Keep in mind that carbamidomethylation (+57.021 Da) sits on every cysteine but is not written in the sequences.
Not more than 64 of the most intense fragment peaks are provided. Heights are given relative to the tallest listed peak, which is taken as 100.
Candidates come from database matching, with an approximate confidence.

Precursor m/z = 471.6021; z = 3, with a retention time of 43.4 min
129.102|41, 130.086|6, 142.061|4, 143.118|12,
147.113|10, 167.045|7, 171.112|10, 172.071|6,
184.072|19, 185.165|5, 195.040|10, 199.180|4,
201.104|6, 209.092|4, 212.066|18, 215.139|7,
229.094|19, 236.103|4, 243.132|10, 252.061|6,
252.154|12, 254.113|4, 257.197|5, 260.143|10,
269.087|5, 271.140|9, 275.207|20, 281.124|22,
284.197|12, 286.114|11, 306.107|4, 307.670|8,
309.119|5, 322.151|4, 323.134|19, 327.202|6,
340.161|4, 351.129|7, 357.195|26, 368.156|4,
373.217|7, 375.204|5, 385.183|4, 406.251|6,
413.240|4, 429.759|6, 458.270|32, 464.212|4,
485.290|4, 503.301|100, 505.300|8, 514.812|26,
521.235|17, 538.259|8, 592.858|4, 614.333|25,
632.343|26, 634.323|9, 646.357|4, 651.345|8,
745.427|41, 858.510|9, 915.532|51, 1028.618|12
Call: NNGVIGLLEPMKK
Certainty: confident
Modifications: none | Mass error: -0.9 ppm | Share of listed intensity explained: 78% | From protein: Regulator of chromosome condensation (RCC1, P18754) | Protein's organism: Homo sapiens
Identified fragments: 503.30 (y4) | 915.53 (y8) | 745.43 (y6) | 129.10 (y1-H2O) | 458.27 (y8²⁺) | 357.20 (int(PMK)) | 514.81 (y9²⁺) | 632.34 (y5) | 614.33 (y5-H2O) | 275.21 (y2) | 229.09 (b2) | 212.07 (b2-NH3) | 252.15 (y4²⁺) | 1028.62 (y9) | 284.20 (int(IGL)) | 143.12 (int(IG-CO)) | 286.11 (b3) | 260.14 (int(MK)) | 243.13 (int(LE)) | 147.11 (y1) | 171.11 (int(IG)) | 271.14 (int(NGV)) | 858.51 (y7) | 538.26 (b6-NH3) | 651.35 (b7-NH3) | 307.67 (y5-H2O²⁺) | 373.22 (y6²⁺) | 215.14 (int(LE-CO)) | 429.76 (y7²⁺) | 406.25 (y3) | 327.20 (int(GVIG)) | 172.07 (int(NG)) | 130.09 (y1-NH3) | 269.09 (b3-NH3) | 257.20 (y2-H2O) | 592.86 (y11²⁺) | 413.24 (int(GLLE)) | 485.29 (y4-H2O) | 385.18 (b4) | 368.16 (b4-NH3)

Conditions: The sample comes from Homo sapiens. These are HCD spectra.